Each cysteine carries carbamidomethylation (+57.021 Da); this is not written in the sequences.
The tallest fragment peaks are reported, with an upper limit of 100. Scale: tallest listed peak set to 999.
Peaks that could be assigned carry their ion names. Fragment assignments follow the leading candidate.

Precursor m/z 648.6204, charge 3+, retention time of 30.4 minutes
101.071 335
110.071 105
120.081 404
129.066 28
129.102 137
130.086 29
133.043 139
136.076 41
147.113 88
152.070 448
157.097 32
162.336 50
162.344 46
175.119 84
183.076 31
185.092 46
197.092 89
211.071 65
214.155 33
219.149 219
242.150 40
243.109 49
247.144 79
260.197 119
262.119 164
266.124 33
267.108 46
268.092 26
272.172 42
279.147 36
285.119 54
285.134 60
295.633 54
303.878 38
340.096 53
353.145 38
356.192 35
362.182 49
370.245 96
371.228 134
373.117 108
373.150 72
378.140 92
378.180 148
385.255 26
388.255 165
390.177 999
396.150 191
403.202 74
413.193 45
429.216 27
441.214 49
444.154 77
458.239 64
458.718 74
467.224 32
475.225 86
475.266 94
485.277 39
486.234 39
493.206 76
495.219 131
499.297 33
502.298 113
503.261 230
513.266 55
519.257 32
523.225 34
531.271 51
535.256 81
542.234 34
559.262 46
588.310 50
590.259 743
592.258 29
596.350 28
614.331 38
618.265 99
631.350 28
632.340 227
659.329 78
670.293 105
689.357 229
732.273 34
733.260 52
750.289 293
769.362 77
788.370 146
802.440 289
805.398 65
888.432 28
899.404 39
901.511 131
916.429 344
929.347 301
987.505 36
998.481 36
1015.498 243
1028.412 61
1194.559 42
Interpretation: no reliable match

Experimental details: Sample species: Homo sapiens. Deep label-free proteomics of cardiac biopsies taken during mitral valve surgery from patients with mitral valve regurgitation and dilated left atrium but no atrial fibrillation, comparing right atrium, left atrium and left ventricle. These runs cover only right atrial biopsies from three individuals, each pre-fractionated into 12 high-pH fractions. Digested with trypsin. The fragmentation method was HCD, and the measurements were made on Q Exactive.